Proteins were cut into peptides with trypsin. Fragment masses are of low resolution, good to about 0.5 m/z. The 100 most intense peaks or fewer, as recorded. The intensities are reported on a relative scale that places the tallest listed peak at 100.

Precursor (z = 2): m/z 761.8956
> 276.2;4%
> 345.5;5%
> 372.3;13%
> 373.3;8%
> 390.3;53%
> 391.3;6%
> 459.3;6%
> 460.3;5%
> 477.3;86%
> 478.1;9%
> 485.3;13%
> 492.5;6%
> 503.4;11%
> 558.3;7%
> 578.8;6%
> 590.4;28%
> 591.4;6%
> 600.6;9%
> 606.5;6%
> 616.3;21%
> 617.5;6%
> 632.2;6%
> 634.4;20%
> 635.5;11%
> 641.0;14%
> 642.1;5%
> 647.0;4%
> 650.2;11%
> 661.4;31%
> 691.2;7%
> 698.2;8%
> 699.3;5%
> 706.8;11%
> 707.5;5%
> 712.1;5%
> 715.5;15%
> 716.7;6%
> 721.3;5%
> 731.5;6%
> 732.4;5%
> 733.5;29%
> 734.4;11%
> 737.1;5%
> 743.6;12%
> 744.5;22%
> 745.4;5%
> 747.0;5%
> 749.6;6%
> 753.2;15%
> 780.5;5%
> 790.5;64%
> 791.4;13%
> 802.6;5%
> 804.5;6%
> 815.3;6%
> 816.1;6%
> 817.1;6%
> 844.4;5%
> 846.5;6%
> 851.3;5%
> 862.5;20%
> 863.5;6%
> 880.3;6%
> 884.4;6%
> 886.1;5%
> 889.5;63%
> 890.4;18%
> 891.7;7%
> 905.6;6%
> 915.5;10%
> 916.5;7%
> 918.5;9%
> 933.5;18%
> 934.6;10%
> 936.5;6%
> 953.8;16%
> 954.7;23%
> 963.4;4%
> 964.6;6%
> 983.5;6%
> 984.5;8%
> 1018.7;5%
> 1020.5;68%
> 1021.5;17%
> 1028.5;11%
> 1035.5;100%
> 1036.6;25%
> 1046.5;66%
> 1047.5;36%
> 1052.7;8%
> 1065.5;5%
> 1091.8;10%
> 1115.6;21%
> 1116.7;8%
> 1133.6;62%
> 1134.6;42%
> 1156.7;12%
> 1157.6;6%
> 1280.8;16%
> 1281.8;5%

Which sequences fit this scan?
ELFLMVEAISNEK [confident]

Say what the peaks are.
- 276.2: y2
- 372.3: b3-H2O or y3-H2O
- 390.3: y3 or b3
- 459.3: y4-H2O
- 477.3: y4
- 478.1: y4 13C
- 485.3: b4-H2O
- 503.4: b4
- 590.4: y5
- 591.4: y5 13C
- 606.5: a5
- 616.3: b5-H2O
- 617.5: b5-H2O 13C
- 634.4: b5
- 641.0: y11++
- 661.4: y6
- 715.5: b6-H2O
- 733.5: b6
- 734.4: b6 13C
- 753.2: precursor-H2O++
- 790.5: y7
- 791.4: y7 13C
- 844.4: b7-H2O
- 862.5: b7
- 863.5: b7 13C
- 889.5: y8
- 890.4: y8 13C
- 915.5: b8-H2O
- 916.5: b8-H2O 13C
- 933.5: b8
- 934.6: b8 13C
- 1020.5: y9
- 1021.5: y9 13C
- 1028.5: b9-H2O
- 1046.5: b9
- 1047.5: b9 13C
- 1115.6: b10-H2O or y10-H2O
- 1133.6: y10
- 1134.6: y10 13C
- 1280.8: y11
- 1281.8: y11 13C

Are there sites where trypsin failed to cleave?
No missed cleavages.